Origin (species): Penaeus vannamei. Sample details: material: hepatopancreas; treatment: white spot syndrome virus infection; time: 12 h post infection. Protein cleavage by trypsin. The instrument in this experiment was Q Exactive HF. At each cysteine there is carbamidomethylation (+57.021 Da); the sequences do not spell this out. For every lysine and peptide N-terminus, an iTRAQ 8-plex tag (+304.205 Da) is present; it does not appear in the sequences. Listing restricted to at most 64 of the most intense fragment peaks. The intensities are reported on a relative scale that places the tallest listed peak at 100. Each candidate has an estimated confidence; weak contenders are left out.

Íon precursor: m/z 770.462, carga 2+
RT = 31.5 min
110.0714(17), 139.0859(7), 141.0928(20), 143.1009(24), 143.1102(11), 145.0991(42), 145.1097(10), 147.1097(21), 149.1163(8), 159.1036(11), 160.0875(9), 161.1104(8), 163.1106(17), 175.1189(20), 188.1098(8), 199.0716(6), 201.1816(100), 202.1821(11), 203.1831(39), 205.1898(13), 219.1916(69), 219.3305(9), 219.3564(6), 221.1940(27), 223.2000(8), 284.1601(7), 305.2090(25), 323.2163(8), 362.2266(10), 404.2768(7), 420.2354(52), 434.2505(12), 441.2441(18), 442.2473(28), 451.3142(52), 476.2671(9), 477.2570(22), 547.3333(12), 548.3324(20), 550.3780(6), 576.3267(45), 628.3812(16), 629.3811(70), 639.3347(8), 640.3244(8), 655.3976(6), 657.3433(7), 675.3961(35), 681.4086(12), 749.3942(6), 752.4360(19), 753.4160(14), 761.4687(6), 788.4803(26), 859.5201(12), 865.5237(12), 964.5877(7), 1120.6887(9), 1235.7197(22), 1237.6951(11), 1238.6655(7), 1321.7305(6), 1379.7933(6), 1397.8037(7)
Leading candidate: DGVVLATEK
Probability correct: 99%
Molecular formula: C54[13C]14H118N16[15N]2O21 | Matched intensity: 30% | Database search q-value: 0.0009 | Protein match: Proteasome subunit alpha type (C7M84_008582, A0A423T969) | Residues: 42-50 | Protein's organism: Penaeus vannamei | Precursor neutral mass: 1538.909 Da | Order taken from the database: T7-E8
Labelled peaks: 451.3142 -> y1, 681.4086 -> y3, 752.4360 -> y4, 865.5237 -> y5, 964.5877 -> y6, 1120.6887 -> y8, 420.2354 -> b1, 477.2570 -> b2, 576.3267 -> b3, 675.3961 -> b4, 788.4803 -> b5, 859.5201 -> b6, 548.3324 -> a3, 761.4687 -> parent-H2O^2, 305.2090 -> cleaved tag